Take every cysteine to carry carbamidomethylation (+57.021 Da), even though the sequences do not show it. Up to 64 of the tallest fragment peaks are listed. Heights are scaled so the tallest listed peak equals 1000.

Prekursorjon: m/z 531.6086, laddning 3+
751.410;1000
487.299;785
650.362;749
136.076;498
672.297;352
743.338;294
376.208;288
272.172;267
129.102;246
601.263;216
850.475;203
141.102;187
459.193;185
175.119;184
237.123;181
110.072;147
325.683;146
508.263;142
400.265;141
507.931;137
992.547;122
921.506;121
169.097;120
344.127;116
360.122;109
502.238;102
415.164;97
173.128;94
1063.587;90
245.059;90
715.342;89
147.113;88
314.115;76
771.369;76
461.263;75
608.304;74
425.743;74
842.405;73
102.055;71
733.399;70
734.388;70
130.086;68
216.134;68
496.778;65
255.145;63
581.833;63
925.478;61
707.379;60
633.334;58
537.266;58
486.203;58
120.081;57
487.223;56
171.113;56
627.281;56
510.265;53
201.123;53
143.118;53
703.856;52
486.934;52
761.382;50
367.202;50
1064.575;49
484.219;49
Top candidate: APS[Formyl]M[Oxidation]VAAAVTYSKPR
Certainty: 70%
Competing matches: [Formyl]-APSM[Oxidation]VAAAVTYSKPR - 20%
These differ only in where the modification sits.
Protein's organism: Mus musculus
Fragment annotation (best match):
175.12	y1
272.17	y2
400.27	y3
487.30	y4
650.36	y5
325.68	y5^2
751.41	y6
376.21	y6^2
850.48	y7
425.74	y7^2
921.51	y8
461.26	y8^2
992.55	y9
496.78	y9^2
1063.59	y10
581.83	y11^2
761.38	y14^2
507.93	y14^3
169.10	b2
601.26	b6
672.30	b7
743.34	b8
842.41	b9
255.15	y2-17
633.33	y5-17
733.40	y6-18
734.39	y6-17
367.20	y6-18^2
703.86	y13-18^2
537.27	b6-64
608.30	b7-64
141.10	a2
715.34	a8
143.12	int(VA-28)
171.11	int(VA)
173.13	int(VT-28)
201.12	int(VT)
216.13	int(SK)
360.12	int(PS[Formyl]M[Oxidation])
459.19	int(PS[Formyl]M[Oxidation]V)
136.08	imm(Y)
508.26	y14^3 isotope

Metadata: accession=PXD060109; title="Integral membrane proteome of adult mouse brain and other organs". The sample was obtained from Mus musculus. Protease used: trypsin.